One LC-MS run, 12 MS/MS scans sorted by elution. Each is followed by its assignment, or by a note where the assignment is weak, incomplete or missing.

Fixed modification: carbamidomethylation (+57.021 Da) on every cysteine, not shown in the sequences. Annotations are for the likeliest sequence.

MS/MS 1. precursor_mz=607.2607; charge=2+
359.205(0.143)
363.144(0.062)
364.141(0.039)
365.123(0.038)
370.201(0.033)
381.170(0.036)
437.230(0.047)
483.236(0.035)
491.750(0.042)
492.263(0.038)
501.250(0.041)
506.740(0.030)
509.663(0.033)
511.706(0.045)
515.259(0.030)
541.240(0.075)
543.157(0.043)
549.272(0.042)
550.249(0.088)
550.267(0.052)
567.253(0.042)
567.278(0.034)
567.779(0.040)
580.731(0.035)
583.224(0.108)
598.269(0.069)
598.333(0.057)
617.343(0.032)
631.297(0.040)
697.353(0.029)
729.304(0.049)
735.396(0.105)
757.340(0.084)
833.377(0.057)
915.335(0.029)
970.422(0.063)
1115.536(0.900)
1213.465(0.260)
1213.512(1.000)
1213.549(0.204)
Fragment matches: y3 = 359.21, b3-H2O = 363.14, y9-NH3(2+) = 541.24, y5 = 583.22, y6-H3PO4 = 598.33, b5 = 631.30, y7-H3PO4 = 735.40, b7-H3PO4 = 757.34, y7 = 833.38, y8 = 970.42, precursor = 1213.51
Proposed peptides:
* DQHHLGS(ph)PSR: 0.99
Mass error: +2.6 ppm

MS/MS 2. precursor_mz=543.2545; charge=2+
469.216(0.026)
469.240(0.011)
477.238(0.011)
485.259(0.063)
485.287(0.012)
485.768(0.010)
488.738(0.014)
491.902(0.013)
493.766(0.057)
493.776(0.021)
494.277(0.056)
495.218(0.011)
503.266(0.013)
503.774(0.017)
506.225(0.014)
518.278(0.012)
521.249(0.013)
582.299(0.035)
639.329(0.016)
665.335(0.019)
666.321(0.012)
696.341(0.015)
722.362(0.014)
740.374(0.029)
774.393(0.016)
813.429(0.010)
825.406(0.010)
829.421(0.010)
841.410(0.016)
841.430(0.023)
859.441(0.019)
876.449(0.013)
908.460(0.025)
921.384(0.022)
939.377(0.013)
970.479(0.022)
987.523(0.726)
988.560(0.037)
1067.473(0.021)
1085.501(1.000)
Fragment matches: b5-H3PO4 = 469.22, y9-NH3(2+) = 506.23, b6-H3PO4 = 582.30, b8-H3PO4 = 740.37, y8-H3PO4 = 774.39, b9-H3PO4 = 841.41, b9-H2O = 921.38, b9 = 939.38, precursor = 1085.50
Proposed peptides:
* GREGS(ph)LTGTK: 0.75
* GREGSLT(ph)GTK: 0.10
The fragments leave the site open.

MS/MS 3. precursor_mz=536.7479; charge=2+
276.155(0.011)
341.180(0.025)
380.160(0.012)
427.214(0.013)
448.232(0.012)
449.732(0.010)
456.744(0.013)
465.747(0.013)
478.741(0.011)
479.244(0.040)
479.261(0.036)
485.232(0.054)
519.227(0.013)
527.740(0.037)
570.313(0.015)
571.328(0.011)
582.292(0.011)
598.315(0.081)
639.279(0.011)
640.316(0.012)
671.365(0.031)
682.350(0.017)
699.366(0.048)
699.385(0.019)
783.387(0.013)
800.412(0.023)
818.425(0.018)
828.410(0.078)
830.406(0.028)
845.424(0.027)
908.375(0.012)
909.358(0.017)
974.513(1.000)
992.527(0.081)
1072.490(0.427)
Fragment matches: y2 = 276.16, b4-H3PO4 = 485.23, precursor-H2O(2+) = 527.74, b5-H3PO4 = 598.32, y5-H2O = 639.28, b6-H3PO4 = 699.37, b7-H3PO4 = 828.41, b7-H2O = 908.38, b7-NH3 = 909.36, precursor = 1072.49
Proposed peptides:
* RQMS(ph)LTEK: 0.95
Mass error: +2.7 ppm

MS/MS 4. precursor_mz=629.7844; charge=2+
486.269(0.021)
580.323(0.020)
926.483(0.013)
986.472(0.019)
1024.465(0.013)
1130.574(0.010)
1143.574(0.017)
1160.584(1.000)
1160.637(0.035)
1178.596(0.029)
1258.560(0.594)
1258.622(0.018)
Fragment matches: y4 = 486.27, y8-H3PO4 = 926.48, b9-H3PO4 = 986.47, y8 = 1024.47, precursor = 1258.56
Proposed peptides:
* SFS(ph)SQRPVDR: 0.45
* SFSS(ph)QRPVDR: 0.35
* S(ph)FSSQRPVDR: 0.10
The fragments leave the site open.

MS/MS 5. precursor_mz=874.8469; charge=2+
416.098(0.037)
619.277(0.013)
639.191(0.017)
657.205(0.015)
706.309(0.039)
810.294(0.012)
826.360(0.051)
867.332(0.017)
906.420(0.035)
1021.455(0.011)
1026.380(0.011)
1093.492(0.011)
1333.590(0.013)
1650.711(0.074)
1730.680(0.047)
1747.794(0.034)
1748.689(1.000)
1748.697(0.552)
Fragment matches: b3 = 416.10, y5 = 619.28, b6-H2O = 639.19, b6 = 657.21, y6 = 706.31, y8 = 906.42, y9 = 1021.46, y13 = 1333.59, precursor = 1748.69
Proposed peptides:
* (pyro)-QHS(ph)PGSADSLSNDSQR: 0.90
Mass error: -0.4 ppm

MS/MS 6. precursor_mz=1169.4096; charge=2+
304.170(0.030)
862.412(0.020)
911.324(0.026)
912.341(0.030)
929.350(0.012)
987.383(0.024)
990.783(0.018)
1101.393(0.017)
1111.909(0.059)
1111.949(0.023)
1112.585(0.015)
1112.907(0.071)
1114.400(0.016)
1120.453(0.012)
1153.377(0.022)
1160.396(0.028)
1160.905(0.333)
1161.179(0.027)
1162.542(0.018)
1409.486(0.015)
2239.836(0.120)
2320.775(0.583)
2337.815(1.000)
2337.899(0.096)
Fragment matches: b7-H2O = 911.32, b7 = 929.35, b9 = 1101.39, precursor-H2O(2+) = 1160.40, precursor-NH3(2+) = 1160.91, y11 = 1409.49, precursor = 2337.82
Proposed peptides:
* QKFNDS(ph)EGDDTEETEDY(ph)R: 0.50

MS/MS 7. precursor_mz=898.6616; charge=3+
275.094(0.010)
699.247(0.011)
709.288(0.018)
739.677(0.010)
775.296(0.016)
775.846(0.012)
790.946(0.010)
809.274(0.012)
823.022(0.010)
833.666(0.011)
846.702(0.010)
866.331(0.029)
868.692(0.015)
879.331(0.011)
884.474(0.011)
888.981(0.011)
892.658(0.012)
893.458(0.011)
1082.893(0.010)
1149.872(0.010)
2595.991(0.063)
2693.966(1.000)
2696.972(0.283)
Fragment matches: y6 = 709.29, y13(2+) = 775.30, precursor-H2O(3+) = 892.66, precursor = 2693.97
Proposed peptides:
* APETDDSFS(ph)DVDCHSNQEDTGCK: 0.30
* APETDDS(ph)FSDVDCHSNQEDTGCK: 0.15
* APETDDSFSDVDCHS(ph)NQEDTGCK: 0.10
* APET(ph)DDSFSDVDCHSNQEDTGCK: 0.05
The fragments leave the site open.

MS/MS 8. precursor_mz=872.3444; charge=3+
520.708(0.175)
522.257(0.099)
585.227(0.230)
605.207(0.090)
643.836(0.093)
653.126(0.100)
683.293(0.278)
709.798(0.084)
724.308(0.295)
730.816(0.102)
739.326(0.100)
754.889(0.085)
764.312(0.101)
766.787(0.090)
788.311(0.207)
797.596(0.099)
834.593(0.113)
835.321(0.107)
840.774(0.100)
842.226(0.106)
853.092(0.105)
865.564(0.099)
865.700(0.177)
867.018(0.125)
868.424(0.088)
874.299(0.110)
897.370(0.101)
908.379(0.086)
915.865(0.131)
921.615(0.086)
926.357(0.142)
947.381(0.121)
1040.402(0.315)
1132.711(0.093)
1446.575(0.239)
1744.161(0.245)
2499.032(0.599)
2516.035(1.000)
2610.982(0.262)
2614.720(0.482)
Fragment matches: y9(2+) = 520.71, y10(2+) = 585.23, y12(2+) = 683.29, y6 = 724.31, b14-H3PO4(2+) = 739.33, y13(2+) = 766.79, b14(2+) = 788.31, b17-H3PO4(2+) = 897.37, y17(2+) = 915.87, y8 = 926.36, y9 = 1040.40, b13 = 1446.58
Proposed peptides:
* KLDFNS(ph)PGGSS(ph)PVENSDCSTNSR: 0.80
* KLDFNS(ph)PGGS(ph)SPVENSDCSTNSR: 0.05
The fragments leave the site open.

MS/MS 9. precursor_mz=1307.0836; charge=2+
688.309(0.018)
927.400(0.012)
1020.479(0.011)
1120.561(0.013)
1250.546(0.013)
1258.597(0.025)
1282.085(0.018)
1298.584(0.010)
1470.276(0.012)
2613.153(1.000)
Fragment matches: y9 = 927.40, b11 = 1020.48, precursor-NH3(2+) = 1298.58, precursor = 2613.15
Proposed peptides:
* VTGTEGSSSTLVDYTSTSSTGGS(ph)PVR: 0.35
* VTGTEGSSSTLVDYTSTS(ph)STGGSPVR: 0.05
* VTGTEGSSSTLVDYTSTSS(ph)TGGSPVR: 0.05
The fragments leave the site open.

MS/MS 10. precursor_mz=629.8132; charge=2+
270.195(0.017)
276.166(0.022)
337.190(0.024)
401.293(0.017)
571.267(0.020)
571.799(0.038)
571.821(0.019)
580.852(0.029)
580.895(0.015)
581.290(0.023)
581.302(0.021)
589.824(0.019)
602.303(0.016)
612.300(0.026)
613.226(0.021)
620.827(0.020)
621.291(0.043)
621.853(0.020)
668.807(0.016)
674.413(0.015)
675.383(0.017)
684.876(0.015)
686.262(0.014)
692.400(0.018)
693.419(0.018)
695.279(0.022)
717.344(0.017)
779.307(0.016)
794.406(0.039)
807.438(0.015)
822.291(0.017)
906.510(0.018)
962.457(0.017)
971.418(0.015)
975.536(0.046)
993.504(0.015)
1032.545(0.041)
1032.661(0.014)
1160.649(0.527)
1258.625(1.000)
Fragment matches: y2-H2O = 270.20, y3 = 401.29, precursor-NH3(2+) = 621.29, y5-NH3 = 675.38, y5 = 692.40, b6 = 695.28, y6 = 807.44, y7 = 906.51, b8 = 971.42, y8-H3PO4 = 975.54, y9-H3PO4 = 1032.55, precursor = 1258.63
Proposed peptides:
* KGS(ph)VDQYLLR: 0.90
Mass error: -0.0 ppm

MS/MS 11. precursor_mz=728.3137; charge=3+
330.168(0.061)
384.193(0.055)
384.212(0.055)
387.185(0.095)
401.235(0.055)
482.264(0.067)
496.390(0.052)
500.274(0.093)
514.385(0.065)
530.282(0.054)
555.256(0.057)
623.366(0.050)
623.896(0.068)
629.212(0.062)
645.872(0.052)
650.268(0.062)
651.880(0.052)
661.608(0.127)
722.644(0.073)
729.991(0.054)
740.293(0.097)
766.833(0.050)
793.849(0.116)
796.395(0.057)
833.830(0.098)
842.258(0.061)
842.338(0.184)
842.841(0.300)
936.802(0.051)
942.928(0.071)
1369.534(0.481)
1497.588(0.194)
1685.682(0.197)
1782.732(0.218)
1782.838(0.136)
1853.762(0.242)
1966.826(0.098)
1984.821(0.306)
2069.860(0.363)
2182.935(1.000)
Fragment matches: b3 = 330.17, SEAV internal = 387.19, b5-H2O = 482.26, b5 = 500.27, y16(3+) = 661.61, precursor-NH3(3+) = 722.64, y12-H2O(2+) = 740.29, b7-H2O = 796.40, y13-NH3(2+) = 833.83, y13(2+) = 842.34, y13(2+) 13C = 842.84, y11 = 1369.53, y12 = 1497.59, y14 = 1782.73, y15 = 1853.76, y17 = 2069.86, precursor = 2182.94
Proposed peptides:
* LSEAVWQPEEHY(ph)SSSPEK: 0.40
* LSEAVWQPEEHYSSS(ph)PEK: 0.30
* LSEAVWQPEEHYS(ph)SSPEK: 0.10
* LSEAVWQPEEHYSS(ph)SPEK: 0.10
The fragments leave the site open.

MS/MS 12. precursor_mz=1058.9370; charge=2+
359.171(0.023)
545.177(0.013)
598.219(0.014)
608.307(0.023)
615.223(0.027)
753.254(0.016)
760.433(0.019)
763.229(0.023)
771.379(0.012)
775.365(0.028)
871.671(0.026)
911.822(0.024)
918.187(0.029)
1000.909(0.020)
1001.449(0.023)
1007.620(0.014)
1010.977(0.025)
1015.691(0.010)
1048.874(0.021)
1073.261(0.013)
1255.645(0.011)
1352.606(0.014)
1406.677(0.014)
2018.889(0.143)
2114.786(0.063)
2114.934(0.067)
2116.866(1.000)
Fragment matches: b3 = 359.17, y5 = 608.31, b7-H3PO4 = 753.25, y6 = 771.38, precursor = 2116.87
Proposed peptides:
* RSDS(ph)ASS(ph)EPVGIYQGFEK: 0.25
* RSDSAS(ph)S(ph)EPVGIYQGFEK: 0.20
* RS(ph)DSASS(ph)EPVGIYQGFEK: 0.05
The fragments leave the site open.

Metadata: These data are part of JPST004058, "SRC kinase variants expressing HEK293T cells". This sample is of Homo sapiens origin. Proteins were cut into peptides with trypsin.